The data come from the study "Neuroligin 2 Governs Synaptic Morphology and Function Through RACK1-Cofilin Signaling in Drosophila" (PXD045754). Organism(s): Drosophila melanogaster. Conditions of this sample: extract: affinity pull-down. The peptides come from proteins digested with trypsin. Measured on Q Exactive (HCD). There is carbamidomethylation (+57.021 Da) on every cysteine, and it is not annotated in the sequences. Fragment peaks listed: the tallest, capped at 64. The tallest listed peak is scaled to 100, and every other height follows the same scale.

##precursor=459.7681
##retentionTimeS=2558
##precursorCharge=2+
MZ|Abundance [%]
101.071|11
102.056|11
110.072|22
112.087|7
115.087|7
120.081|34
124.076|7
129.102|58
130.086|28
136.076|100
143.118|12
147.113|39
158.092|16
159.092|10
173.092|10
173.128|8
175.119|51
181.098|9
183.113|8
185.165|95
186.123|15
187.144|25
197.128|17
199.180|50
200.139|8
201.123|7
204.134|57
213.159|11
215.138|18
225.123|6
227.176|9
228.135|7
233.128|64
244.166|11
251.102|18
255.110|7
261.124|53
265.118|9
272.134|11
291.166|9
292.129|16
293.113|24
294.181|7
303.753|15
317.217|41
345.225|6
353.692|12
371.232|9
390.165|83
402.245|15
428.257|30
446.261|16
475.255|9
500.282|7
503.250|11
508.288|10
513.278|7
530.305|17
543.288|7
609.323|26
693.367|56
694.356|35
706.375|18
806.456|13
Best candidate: VLPYEIGK
How sure: confident
Could also be: none in contention
PTMs: none; Elemental formula: C44H71N9O12; Monoisotopic mass: 917.5222 Da; Mass error: -0.6 ppm; Protein: poly(A)-specific ribonuclease (twin, Q8IMX1); Position in protein: 134-141; Neutral mass: 917.522 Da
Fragment ions: 147.11 y(1); 204.13 y(2); 317.22 y(3); 446.26 y(4); 609.32 y(5); 706.38 y(6); 353.69 y(6)^2; 213.16 b(2); 129.10 y(1)-H2O; 130.09 y(1)-NH3; 186.12 y(2)-H2O; 185.17 a(2); 390.17 int(PYE); 503.25 int(LPYE); 102.06 immonium E; 136.08 immonium Y